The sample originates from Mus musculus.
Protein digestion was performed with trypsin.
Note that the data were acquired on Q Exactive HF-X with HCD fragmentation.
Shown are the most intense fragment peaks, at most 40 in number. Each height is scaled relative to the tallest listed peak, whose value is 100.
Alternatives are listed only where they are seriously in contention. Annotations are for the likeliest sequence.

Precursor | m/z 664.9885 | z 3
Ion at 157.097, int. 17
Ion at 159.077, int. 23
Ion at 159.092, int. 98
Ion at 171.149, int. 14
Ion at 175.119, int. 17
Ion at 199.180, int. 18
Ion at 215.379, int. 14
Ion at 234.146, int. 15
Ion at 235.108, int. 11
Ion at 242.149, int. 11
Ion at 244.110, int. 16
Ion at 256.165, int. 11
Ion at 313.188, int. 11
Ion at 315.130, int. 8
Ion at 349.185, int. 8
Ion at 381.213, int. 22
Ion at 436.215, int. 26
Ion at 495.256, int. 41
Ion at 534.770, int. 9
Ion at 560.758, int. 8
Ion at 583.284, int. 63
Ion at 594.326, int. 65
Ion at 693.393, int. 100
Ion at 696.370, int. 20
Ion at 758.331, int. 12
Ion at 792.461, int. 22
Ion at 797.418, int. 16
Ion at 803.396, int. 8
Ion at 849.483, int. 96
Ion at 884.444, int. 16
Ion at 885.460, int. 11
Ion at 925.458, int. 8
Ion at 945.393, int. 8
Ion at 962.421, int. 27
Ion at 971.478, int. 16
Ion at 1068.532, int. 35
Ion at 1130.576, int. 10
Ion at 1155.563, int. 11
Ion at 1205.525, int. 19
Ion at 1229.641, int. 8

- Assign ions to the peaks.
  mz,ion
159.077,b2
175.119,y1
315.130,b4-H2O
349.185,y3
436.215,y4
534.770,y10^2
583.284,y5
696.370,y6
797.418,y7
884.444,y8
971.478,y9
1068.532,y10
1155.563,y11

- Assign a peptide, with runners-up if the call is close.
  * SASSASSLFSPSSTLFSSSR - near certain, 99%

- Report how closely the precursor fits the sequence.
  The calculated m/z is 664.9885, so the error is 0.0 ppm.